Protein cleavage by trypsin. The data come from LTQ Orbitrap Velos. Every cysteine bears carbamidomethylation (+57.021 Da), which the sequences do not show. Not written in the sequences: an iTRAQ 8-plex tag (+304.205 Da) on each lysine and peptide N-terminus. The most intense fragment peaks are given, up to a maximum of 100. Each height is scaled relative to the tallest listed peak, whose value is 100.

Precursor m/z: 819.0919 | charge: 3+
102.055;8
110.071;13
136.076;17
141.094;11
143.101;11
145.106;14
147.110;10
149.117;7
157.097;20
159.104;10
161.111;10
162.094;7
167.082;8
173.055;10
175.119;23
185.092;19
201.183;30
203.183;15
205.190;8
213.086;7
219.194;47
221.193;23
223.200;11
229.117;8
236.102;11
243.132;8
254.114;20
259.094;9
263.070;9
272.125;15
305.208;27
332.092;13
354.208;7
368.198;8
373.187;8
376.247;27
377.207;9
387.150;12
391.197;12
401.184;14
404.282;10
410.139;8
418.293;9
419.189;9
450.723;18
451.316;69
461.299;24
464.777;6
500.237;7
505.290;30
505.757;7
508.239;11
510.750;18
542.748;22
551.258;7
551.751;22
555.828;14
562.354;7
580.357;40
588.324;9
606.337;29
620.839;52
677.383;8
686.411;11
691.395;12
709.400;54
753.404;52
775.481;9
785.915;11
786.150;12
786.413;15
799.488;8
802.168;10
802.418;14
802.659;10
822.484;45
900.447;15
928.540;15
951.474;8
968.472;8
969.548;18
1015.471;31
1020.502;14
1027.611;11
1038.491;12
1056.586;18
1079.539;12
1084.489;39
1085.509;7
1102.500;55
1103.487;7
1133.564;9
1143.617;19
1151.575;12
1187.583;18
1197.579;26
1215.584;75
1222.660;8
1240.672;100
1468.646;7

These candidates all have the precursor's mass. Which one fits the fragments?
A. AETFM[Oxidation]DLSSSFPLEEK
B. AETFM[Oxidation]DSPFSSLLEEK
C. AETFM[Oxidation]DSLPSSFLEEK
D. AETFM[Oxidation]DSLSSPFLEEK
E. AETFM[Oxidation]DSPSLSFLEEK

Option C. Matched ions (b and y): 13 for A, 12 for B, 18 for C, 16 for D and 14 for E.

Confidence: near certain, 99%
Fragment annotation: y1+ 451.32, y2+ 580.36, y3+ 709.40, y4+ 822.48, y5+ 969.55, y6+ 1056.59, y7+ 1143.62, y8+ 1240.67, y8++ 620.84, y9++ 677.38, b1+ 376.25, b2+ 505.29, b3+ 606.34, b4+ 753.40, b5+ 900.45, b6+ 1015.47, b7+ 1102.50, b8+ 1215.58, y2-H2O+ 562.35, y3-H2O+ 691.40, y8-H2O+ 1222.66, b3-H2O+ 588.32, b6-CH4SO+ 951.47, b7-H2O+ 1084.49, b8-H2O+ 1197.58, a8+ 1187.58, int. PS-CO 157.10, int. PS-H2O 167.08, int. PS 185.09, int. LE 243.13, int. PSS-H2O 254.11, int. EE 259.09, int. M[Oxidation]D 263.07, int. PSS 272.13, int. FM[Oxidation]D 410.14, int. PSSF 419.19, immonium E 102.06